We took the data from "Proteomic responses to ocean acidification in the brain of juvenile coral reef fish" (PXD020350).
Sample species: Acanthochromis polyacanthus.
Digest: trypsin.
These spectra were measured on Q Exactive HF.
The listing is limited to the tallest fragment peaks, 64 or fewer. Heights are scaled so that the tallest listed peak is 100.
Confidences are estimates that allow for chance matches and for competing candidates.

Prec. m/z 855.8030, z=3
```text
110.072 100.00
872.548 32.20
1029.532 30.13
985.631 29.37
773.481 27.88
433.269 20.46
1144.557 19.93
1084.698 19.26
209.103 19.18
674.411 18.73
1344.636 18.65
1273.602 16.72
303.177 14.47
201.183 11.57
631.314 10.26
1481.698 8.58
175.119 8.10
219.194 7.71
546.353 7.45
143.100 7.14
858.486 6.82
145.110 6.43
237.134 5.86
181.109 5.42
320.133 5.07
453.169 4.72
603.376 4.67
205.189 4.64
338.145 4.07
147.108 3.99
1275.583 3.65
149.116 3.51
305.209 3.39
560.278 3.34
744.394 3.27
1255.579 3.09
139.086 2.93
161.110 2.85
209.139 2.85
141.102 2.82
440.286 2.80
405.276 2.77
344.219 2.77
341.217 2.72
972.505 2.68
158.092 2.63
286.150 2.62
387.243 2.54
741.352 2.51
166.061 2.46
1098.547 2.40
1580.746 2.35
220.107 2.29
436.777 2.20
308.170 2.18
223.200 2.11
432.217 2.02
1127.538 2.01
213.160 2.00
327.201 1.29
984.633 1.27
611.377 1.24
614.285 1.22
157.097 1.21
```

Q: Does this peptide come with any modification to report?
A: Yes - an iTRAQ 8-plex tag on the N-terminus and deamidation on N12.

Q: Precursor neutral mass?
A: Mass (neutral) 2564.387 Da, computed as (m/z − 1.00728) × 3.

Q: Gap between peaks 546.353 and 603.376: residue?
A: Gap: 57.023 | Match: glycine (G) | Residue mass: 57.021

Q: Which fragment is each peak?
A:
- y1, 175.119
- y2, 303.177
- y3, 432.217
- y4, 560.278
- y5, 631.314
- y6, 744.394
- y8, 972.505
- y9, 1029.532
- y10, 1144.557
- y11, 1273.602
- y12, 1344.636
- y13, 1481.698
- y13²⁺, 741.352
- y14, 1580.746
- b1, 433.269
- b2, 546.353
- b3, 603.376
- b4, 674.411
- b5, 773.481
- b6, 872.548
- b7, 985.631
- b8, 1084.698
- b9²⁺, 611.377
- y1-NH3, 158.092
- y2-NH3, 286.150
- y5-NH3, 614.285
- y10-NH3, 1127.538
- y11-H2O, 1255.579
- a1, 405.276
- int HA-CO, 181.109
- int HA, 209.103
- int VH-CO, 209.139
- int VL, 213.160
- int VH, 237.134
- int VHA, 308.170
- int HAE-H2O, 320.133
- int GAVV, 327.201
- int HAE, 338.145
- int LGAV, 341.217
- int HAEN[+0.9840], 453.169
- Imm-H, 110.072
- cleaved tag, 305.209

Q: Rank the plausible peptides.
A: {"[+304.2054]-QLGAVVLVHAEN[+0.9840]GDLIAQEQR": "99%"}

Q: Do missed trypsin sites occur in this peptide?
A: No.

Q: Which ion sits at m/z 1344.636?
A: What appears at m/z 1344.636 is y12, namely the last 12 residues (AENGDLIAQEQR), charge 1+.

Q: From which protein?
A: Dihydropyrimidinase-related protein 1 (A0A3Q1FPB6), residues 294 to 314 (other genes whose proteins hold it: 1).